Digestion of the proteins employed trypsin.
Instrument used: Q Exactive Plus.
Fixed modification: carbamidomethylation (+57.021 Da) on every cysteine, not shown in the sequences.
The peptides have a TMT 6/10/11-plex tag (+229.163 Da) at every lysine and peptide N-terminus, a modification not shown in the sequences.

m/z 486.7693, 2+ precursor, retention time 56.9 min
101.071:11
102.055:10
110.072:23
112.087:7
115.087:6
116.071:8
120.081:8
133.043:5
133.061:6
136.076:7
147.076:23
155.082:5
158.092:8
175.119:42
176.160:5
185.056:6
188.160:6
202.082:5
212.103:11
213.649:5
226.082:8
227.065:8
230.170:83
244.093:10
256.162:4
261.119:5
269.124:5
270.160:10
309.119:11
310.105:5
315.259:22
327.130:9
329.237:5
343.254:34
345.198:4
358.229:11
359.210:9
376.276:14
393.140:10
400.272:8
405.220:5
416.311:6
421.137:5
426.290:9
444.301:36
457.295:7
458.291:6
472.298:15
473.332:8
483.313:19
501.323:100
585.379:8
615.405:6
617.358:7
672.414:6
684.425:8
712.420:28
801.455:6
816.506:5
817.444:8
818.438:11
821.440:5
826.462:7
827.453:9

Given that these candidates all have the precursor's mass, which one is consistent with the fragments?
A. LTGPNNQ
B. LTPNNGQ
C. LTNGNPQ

Answer: A
Looking at matched b and y ions, we get 7 for A, 4 for B and 4 for C.

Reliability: 90%
Assigned peaks: 501.323 is b3, 230.170 is cleaved tag, 444.301 is b2, 343.254 is b1, 712.420 is b5, 147.076 is y1, 315.259 is a1, 483.313 is b3-H2O, 101.071 is Imm-Q, 244.093 is y2-NH3, 426.290 is b2-H2O, 684.425 is a5, 473.332 is a3, 826.462 is b6, 416.311 is a2, 269.124 is internal GPN, 261.119 is y2